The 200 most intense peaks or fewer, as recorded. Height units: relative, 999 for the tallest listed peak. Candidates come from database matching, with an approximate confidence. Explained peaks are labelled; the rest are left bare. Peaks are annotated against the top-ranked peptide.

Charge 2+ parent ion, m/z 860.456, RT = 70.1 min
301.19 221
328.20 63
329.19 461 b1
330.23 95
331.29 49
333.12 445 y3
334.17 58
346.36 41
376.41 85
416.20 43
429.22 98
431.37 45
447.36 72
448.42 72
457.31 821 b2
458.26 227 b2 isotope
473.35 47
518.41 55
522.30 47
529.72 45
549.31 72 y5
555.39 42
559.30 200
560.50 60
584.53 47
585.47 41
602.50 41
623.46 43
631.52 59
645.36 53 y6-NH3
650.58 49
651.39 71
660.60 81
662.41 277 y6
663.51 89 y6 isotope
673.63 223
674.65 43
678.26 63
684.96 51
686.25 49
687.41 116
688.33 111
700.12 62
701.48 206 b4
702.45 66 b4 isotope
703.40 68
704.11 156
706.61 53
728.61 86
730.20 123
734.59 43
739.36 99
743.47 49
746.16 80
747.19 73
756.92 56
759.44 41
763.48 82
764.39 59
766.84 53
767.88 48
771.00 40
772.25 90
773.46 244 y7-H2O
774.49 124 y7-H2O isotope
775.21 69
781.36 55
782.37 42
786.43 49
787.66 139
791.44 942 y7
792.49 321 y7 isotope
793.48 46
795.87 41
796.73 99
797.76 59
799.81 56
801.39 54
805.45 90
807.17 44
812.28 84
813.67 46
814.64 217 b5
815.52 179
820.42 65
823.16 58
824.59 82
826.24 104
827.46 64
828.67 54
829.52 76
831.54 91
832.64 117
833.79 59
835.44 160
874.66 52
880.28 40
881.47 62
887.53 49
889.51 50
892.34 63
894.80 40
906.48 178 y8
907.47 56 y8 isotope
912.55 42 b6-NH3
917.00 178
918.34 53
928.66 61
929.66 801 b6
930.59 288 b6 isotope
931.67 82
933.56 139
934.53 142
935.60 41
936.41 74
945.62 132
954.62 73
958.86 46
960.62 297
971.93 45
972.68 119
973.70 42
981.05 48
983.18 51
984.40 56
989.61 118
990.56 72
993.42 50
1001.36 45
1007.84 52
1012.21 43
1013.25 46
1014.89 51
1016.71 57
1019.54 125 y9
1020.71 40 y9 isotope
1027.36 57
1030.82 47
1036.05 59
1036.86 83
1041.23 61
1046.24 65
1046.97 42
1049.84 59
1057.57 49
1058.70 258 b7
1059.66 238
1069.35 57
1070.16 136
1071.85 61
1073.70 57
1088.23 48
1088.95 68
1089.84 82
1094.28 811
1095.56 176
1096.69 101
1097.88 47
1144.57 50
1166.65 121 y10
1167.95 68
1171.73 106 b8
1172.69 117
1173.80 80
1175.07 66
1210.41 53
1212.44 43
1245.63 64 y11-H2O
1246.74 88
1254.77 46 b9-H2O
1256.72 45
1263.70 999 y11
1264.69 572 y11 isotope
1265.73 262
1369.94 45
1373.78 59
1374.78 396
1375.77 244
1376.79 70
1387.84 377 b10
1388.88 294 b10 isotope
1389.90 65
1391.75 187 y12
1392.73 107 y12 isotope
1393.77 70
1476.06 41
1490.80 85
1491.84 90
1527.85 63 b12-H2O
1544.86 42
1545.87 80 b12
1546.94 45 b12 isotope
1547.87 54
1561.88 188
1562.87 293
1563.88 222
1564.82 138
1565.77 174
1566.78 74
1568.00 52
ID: [+229.1629]-VQPFLDELTDSAR (prob. 99%)
Share of listed intensity explained: 40%
Bonds covered: 10 of 12
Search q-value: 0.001
Neutral mass: 1718.897 Da
Order not shown by the fragments: T9-D10, S11-A12

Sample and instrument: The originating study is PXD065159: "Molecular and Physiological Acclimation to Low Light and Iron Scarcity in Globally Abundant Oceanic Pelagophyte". Sample origin: Pelagomonas calceolata. Recorded for this sample: strain: CCMP1756; material: cells; medium: Aquil synthetic seawater; mixed conditions: iron replete, deplete and resupply at high and low light, day and night, plus pooled reference; fraction: 10. The protease used was trypsin. Data were collected with CID fragmentation on LTQ Orbitrap Velos. Low-resolution MS/MS; allow 0.5 m/z on fragment masses.